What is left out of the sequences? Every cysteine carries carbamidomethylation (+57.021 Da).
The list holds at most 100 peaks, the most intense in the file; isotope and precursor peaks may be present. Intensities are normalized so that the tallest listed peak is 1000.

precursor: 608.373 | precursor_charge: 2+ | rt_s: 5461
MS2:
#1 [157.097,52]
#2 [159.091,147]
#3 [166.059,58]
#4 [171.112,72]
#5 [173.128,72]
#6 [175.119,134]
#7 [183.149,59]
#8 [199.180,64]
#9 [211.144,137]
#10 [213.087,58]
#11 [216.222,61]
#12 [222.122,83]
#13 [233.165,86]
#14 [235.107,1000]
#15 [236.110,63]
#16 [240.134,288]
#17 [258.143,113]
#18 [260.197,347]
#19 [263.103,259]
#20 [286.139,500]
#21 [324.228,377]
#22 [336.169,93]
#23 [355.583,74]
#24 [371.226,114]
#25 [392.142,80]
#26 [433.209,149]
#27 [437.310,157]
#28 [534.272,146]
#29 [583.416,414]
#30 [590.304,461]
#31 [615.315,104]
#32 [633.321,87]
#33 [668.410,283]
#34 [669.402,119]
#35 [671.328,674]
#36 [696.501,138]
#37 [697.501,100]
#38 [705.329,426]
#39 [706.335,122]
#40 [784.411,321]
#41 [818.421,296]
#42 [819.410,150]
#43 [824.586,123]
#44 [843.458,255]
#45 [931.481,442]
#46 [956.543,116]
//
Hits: {"DFEKLPLLIK": "99%"}
Modified residues: none
Elemental formula: C59H98N12O15
Theoretical neutral mass: 1214.7275 Da
Cleavages seen: 6 of 9
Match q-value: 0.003
Precursor neutral mass: 1214.731 Da
Order not fixed by the main ion series: D1-F2, P6-L7, I9-K10
What each peak is: a2 (235.107), y5 (583.416), internal LPL (324.228), y2 (260.197), b2 (263.103), b7 (843.458), internal LPLL (437.310), y6 (696.501), y7 (824.586), b8 (956.543), internal EKL (371.226), b5-H2O (615.315), y6 iso1 (697.501), b5 (633.321), b3 (392.142), a2 iso1 (236.110)

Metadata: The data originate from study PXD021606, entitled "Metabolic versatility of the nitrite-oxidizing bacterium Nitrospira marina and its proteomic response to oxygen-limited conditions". In terms of species, the sample is from Nitrospira marina Nb-295. Sample conditions: strain: Nb-295; material: cells. Digestion protease: trypsin. Instrument for these spectra: Q Exactive.